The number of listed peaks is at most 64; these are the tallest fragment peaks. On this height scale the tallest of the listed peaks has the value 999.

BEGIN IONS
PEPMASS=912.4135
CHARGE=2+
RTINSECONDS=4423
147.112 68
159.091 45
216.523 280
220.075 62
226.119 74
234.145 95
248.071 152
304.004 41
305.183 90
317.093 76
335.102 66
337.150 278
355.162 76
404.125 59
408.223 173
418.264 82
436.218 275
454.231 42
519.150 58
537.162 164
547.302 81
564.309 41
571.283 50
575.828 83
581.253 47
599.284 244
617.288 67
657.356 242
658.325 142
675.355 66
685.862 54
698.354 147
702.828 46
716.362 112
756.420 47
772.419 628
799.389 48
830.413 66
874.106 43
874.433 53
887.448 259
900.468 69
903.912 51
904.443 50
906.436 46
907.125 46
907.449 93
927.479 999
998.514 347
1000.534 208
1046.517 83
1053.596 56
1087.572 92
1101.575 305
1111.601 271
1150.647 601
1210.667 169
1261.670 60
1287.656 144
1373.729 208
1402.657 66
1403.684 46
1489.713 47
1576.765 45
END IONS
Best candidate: C[+57.0215]SSSDWTLDPQELASK
Conf.: confident
Molecular formula: C76H118N20O30S
Theoretical neutral mass: 1822.8043 Da
Error: +4.4 ppm
Intensity explained: 38%
Neutral mass: 1822.812 Da
Residues the ladder does not order: C1-S2, S4-D5, P10-Q11
Matched peaks: 147.11 is y1 +K; 234.15 is y2 +S; 305.18 is y3 +A; 418.26 is y4 +L; 547.30 is y5 +E; 772.42 is y7 +PQ; 887.45 is y8 +D; 1000.53 is y9 +L; 1101.58 is y10 +T; 1287.66 is y11 +W; 1489.71 is y13 +SD; 1576.77 is y14 +S; 248.07 is b2 +C[+57.0215]S; 335.10 is b3 +S; 537.16 is b5 +SD; 657.36 is y6-H2O; 317.09 is b3-H2O; 404.13 is b4-H2O; 519.15 is b5-H2O; 220.08 is a2; 337.15 is int. PQE-H2O; 355.16 is int. PQE; 454.23 is int. LDPQ; 159.09 is imm(W)

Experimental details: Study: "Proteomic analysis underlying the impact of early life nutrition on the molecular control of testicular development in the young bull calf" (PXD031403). The sample material stems from Bos taurus. Sample conditions: material: testes parenchyma. Enzyme used for proteolysis: trypsin. MS instrument: Q Exactive | fragmentation: HCD.